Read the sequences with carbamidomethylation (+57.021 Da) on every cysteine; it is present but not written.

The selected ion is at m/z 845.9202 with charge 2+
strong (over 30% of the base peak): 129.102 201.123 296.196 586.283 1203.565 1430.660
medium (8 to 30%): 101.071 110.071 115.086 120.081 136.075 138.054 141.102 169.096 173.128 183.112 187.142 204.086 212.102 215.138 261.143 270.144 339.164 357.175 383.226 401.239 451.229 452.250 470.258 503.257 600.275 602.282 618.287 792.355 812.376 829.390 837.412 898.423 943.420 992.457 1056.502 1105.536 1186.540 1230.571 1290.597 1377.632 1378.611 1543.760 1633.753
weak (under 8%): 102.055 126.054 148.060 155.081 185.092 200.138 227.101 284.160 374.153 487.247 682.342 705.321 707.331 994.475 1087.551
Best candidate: VTISSPNYKDPNNLE (almost certain, 99%)
Intensity explained: 61%
Bonds covered: 9 of 14
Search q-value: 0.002
Protein match: Sucrase-isomaltase, intestinal (Mgam, A0A571BF69)
What each peak is:
m/z 148.060: y(1)
m/z 261.143: y(2)
m/z 586.283: y(5)
m/z 829.390: y(7)
m/z 992.457: y(8)
m/z 1203.565: y(10)
m/z 602.282: y(10)²⁺
m/z 1290.597: y(11)
m/z 1377.632: y(12)
m/z 201.123: b(2)
m/z 401.239: b(4)
m/z 1105.536: b(10)
m/z 1543.760: b(14)
m/z 357.175: y(3)-H2O
m/z 812.376: y(7)-NH3
m/z 1186.540: y(10)-NH3
m/z 183.112: b(2)-H2O
m/z 296.196: b(3)-H2O
m/z 383.226: b(4)-H2O
m/z 470.258: b(5)-H2O
m/z 682.342: b(7)-NH3
m/z 487.247: b(9)-NH3²⁺
m/z 1087.551: b(10)-H2O
m/z 707.331: b(13)-NH3²⁺
m/z 173.128: a(2)
m/z 837.412: precursor-NH3²⁺
m/z 185.092: internal SP
m/z 187.142: internal TI-CO
m/z 212.102: internal PN
m/z 215.138: internal TI
m/z 503.257: internal PNYK
m/z 618.287: internal PNYKD
m/z 102.055: immonium E
m/z 136.075: immonium Y

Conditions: Source organism: Mus musculus. Conditions of this sample: extract: 80% acetonitrile supernatant, HLB solid phase extraction, reduced and alkylated peptides. The workflow contained no protease digestion step. Measurements were performed with Q Exactive as the instrument.